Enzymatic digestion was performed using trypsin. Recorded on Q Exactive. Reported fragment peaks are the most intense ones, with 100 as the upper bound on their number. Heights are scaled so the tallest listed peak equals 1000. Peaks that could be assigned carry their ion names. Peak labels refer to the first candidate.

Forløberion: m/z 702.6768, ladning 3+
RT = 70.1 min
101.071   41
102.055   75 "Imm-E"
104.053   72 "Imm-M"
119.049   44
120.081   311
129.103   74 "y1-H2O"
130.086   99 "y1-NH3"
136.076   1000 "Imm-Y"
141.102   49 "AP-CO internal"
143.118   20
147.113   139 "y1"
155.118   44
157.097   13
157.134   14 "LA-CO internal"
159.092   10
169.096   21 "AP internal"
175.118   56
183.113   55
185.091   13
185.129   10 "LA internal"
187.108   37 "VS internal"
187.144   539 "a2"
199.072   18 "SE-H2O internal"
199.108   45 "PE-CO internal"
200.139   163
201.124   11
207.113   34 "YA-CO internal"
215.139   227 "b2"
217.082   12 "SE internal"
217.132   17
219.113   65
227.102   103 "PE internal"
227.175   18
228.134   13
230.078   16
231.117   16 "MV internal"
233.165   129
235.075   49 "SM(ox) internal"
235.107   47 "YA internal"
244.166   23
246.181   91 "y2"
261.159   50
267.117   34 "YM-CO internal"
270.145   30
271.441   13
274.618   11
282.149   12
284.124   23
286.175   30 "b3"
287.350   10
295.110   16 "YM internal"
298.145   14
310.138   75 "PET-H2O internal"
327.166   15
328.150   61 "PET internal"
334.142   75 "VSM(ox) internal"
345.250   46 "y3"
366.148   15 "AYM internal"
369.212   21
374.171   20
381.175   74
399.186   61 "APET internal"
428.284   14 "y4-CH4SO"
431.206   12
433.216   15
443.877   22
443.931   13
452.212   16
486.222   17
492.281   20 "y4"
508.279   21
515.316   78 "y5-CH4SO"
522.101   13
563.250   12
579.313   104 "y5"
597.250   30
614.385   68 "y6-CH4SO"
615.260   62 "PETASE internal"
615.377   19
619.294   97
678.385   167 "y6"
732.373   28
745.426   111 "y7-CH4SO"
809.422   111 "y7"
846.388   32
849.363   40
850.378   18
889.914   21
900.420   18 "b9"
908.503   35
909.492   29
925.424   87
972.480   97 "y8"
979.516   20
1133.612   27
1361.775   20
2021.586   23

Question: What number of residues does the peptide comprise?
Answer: 19 amino acid residues.

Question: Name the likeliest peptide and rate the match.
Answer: TLAPETASEYAYMVSM(ox)VVK (0.99)

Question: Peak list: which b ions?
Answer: b2, b3 and b9.

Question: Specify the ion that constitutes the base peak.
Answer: The peak at m/z 136.076 is assigned to Imm-Y, which represents the immonium ion of tyrosine.

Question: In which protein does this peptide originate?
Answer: Peptide ABC transporter substrate-binding protein (FUT82_11305, A0AAE6IUE4, Treponema phagedenis), residues 123 to 141; the same sequence is also encoded elsewhere (other genes: 1).